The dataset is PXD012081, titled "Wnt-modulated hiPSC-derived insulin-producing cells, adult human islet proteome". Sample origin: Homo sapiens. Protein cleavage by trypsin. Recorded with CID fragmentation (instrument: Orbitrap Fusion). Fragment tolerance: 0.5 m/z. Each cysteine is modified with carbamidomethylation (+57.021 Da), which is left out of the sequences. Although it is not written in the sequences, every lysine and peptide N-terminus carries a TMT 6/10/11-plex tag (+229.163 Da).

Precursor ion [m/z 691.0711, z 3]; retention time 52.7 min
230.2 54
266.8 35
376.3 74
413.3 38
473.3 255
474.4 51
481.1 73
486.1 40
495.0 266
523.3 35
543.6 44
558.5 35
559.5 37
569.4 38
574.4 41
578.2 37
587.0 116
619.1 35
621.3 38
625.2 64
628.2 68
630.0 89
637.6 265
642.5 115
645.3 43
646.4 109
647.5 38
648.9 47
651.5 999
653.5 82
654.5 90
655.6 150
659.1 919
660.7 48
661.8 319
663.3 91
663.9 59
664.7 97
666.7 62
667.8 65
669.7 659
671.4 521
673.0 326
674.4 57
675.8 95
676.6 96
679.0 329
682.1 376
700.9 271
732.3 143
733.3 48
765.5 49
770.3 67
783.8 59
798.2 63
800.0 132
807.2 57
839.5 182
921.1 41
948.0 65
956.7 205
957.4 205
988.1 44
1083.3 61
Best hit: GSQKEPSEVPTPK [high]
Chemical formula: C83[13C]12H158N19[15N]3O28; Precursor mass error: -0.7 ppm; Bond coverage: 8 of 12; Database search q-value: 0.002; Protein match: High mobility group protein HMG-I/HMG-Y (HMGA1, P17096); Organism: Homo sapiens; Precursor neutral mass: 2070.191 Da; Residues the ladder does not order: G1-E5
What each peak is: 376.3 = y(1), 473.3 = y(2), 495.0 = b(5)++, 543.6 = b(6)++, 574.4 = y(3), 587.0 = b(7)++, 642.5 = b(8)-H2O++, 651.5 = b(8)++, 653.5 = y(4)-H2O, 654.5 = y(4)-NH3, 671.4 = y(4), 700.9 = b(9)++, 800.0 = b(11)++, 839.5 = b(12)-H2O++